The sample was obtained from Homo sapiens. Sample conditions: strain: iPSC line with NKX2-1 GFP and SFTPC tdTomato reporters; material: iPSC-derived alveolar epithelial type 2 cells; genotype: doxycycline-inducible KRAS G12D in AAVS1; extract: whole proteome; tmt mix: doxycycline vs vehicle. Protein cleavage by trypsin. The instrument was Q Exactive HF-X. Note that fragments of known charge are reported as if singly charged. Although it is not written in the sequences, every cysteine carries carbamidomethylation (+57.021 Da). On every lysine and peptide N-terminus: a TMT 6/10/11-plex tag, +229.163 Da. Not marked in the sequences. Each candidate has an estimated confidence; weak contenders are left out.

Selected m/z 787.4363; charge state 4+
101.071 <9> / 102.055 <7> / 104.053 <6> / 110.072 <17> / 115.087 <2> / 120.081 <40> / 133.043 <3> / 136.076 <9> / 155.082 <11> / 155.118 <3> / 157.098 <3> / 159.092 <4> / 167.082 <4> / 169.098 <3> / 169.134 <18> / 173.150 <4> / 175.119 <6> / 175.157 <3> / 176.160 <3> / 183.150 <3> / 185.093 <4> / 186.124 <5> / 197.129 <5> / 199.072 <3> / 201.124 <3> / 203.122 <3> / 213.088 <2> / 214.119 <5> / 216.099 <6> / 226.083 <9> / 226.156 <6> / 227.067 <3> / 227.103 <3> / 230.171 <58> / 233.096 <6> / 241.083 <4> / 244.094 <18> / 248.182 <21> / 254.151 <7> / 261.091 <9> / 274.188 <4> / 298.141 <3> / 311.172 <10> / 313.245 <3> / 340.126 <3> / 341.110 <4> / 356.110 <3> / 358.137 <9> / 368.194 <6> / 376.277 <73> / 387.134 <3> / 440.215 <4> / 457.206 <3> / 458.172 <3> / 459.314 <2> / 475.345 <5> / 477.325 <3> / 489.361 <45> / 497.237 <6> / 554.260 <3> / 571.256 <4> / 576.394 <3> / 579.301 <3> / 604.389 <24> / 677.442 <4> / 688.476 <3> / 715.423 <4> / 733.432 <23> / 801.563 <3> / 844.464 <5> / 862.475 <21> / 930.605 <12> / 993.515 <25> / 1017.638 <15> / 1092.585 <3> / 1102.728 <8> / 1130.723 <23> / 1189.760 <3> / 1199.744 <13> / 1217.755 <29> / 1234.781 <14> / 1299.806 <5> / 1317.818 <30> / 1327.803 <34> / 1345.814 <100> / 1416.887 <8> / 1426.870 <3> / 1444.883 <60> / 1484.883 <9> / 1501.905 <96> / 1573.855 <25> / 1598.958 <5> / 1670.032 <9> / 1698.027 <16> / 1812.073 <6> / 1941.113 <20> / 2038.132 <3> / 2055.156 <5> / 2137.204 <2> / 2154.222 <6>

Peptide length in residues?
Number of residues: 22.

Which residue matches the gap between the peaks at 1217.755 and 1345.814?
Subtraction gives 128.059, which matches the residue mass of glutamine (Q) (128.059).

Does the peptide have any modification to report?
No, there is none to report.

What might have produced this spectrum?
TKLESLSQVGPVNENVMEEDLK (confidence 0.99)

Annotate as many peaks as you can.
101.071 imm(Q)
102.055 imm(E)
104.053 imm(M)
155.082 internal GP
157.098 internal VG
169.134 internal PV-CO
186.124 internal VN-CO
197.129 internal PV
201.124 internal SL
214.119 internal VN
216.099 internal SQ
226.083 internal NE-H2O
230.171 whole tag
233.096 internal ME-CO
244.094 internal NE
254.151 internal VGP
261.091 internal ME
311.172 internal PVN
340.126 internal NEN-H2O
358.137 internal NEN
368.194 internal GPVN
376.277 y1+
440.215 internal PVNE
457.206 internal VNEN
489.361 y2+
554.260 internal PVNEN
604.389 y3+
688.476 b2+
715.423 y4-H2O+
733.432 y4+
801.563 b3+
844.464 y5-H2O+
862.475 y5+
930.605 b4+
993.515 y6+
1017.638 b5+
1092.585 y7+
1102.728 a6+
1130.723 b6+
1189.760 a7+
1199.744 b7-H2O+
1217.755 b7+
1317.818 a8+
1327.803 b8-H2O+
1345.814 b8+
1416.887 a9+
1426.870 b9-H2O+
1444.883 b9+
1484.883 b10-NH3+
1501.905 b10+
1598.958 b11+
1670.032 a12+
1698.027 b12+
1812.073 b13+
1941.113 b14+
2038.132 b15-NH3+
2055.156 b15+
2137.204 b16-NH3+
2154.222 b16+

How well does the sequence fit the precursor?
Referenced to the computed m/z of 787.4360, the error is +0.4 ppm.